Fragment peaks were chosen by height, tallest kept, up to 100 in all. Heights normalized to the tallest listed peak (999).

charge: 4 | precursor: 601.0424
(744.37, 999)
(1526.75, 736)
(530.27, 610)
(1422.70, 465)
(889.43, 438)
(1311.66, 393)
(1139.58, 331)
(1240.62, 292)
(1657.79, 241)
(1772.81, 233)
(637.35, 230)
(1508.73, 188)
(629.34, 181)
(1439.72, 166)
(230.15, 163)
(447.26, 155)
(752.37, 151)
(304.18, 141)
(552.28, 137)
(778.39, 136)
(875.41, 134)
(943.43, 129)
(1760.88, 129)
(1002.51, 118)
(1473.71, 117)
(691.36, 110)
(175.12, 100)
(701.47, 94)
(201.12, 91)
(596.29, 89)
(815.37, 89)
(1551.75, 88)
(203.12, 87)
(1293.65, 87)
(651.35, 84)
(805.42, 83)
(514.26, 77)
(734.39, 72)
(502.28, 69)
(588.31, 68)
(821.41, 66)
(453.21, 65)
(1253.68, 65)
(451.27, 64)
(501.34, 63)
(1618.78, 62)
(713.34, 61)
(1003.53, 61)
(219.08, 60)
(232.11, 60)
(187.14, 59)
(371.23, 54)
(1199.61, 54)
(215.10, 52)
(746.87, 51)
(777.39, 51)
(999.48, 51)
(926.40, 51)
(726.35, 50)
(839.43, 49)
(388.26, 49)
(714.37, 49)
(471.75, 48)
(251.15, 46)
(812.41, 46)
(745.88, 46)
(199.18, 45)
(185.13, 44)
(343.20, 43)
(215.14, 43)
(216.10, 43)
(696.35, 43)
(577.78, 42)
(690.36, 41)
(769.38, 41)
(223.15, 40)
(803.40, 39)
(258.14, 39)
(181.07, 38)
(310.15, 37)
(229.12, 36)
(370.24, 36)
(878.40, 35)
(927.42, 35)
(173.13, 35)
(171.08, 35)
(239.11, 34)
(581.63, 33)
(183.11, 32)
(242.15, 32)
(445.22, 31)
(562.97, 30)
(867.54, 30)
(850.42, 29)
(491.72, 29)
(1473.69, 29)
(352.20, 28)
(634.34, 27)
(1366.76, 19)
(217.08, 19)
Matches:
  RFPEVDMSQATHIHDWYLR - almost certain
PTMs: none | Molecular formula: C108H157N31O30S | Calculated monoisotopic mass: 2400.1433 Da | Bond coverage: 15 of 18 | Protein: Opine dehydrogenase domain-containing protein (NEMVEDRAFT_v1g179381, A7RLH1) | Species: Nematostella vectensis | Measured neutral mass: 2400.140 Da
Annotation: 744.37 -> b6 | 1526.75 -> y12 | 530.27 -> b4 | 1422.70 -> y11-NH3 | 889.43 -> y6 | 1311.66 -> y10 | 1139.58 -> y8 | 1240.62 -> y9 | 1657.79 -> y13 | 1772.81 -> y14 | 637.35 -> y4 | 1508.73 -> y12-H2O | 629.34 -> b5 | 1439.72 -> y11 | 752.37 -> y5 | 304.18 -> b2 | 875.41 -> b7 | 1002.51 -> y7 | 175.12 -> y1 | 201.12 -> EV-CO internal | 1293.65 -> y10-H2O | 502.28 -> a4 | 451.27 -> y3 | 219.08 -> MS internal | 215.10 -> VD internal | 726.35 -> b6-H2O | 251.15 -> HI internal | 216.10 -> SQ internal | 223.15 -> HI-CO internal | 310.15 -> ATH internal | 229.12 -> EV internal | 878.40 -> y14-NH3^2 | 239.11 -> TH internal | 445.22 -> y6^2 | 352.20 -> THI internal

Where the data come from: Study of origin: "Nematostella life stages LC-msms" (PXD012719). Source species: Nematostella vectensis. The digest was prepared with trypsin. Mass spectrometer: Q Exactive. Charge deconvolution was applied to those fragments whose charge was readable.